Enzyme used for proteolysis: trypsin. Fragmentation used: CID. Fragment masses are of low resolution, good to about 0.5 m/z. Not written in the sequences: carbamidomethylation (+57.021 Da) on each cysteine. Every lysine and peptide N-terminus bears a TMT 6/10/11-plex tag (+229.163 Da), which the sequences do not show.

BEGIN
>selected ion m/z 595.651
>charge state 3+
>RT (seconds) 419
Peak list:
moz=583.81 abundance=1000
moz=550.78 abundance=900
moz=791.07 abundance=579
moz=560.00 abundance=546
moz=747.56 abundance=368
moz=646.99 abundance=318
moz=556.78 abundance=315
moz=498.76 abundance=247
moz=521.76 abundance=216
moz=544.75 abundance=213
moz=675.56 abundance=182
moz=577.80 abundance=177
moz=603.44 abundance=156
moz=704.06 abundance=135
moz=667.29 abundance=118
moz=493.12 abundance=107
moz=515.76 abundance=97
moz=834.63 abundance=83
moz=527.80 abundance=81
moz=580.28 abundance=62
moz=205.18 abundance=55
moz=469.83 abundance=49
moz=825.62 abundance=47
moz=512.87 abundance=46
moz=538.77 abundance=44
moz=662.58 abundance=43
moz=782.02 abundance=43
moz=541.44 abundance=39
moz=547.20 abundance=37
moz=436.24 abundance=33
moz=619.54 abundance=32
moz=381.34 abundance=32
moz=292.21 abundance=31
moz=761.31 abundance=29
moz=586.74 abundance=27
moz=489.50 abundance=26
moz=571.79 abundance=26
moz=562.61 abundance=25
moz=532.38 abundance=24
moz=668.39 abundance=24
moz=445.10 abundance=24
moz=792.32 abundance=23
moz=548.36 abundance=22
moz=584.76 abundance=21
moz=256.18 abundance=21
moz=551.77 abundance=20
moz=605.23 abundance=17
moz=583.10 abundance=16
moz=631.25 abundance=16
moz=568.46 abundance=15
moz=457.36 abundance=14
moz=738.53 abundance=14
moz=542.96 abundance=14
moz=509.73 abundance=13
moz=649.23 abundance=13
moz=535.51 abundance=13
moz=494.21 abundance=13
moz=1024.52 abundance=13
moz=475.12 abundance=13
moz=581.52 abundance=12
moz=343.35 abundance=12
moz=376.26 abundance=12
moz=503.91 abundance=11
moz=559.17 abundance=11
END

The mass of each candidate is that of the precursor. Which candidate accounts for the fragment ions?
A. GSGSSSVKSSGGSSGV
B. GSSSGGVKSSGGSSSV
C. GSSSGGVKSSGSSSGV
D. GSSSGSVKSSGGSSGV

Option B: GSSSGGVKSSGGSSSV.

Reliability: 0.99
Ions assigned: 205.18 = y2, 292.21 = y3, 436.24 = y5, 493.12 = y6, 494.21 = y6 isotope, 512.87 = y9^2+, 550.78 = b8-H2O^2+, 560.00 = b8^2+, 562.61 = y10^2+, 580.28 = y7, 603.44 = b9^2+, 619.54 = y12^2+, 646.99 = b10^2+, 667.29 = y8, 668.39 = y8 isotope, 675.56 = b11^2+, 704.06 = b12^2+, 747.56 = b13^2+, 761.31 = b7, 782.02 = b14-H2O^2+, 791.07 = b14^2+, 825.62 = b15-H2O^2+, 834.63 = b15^2+, 1024.52 = y9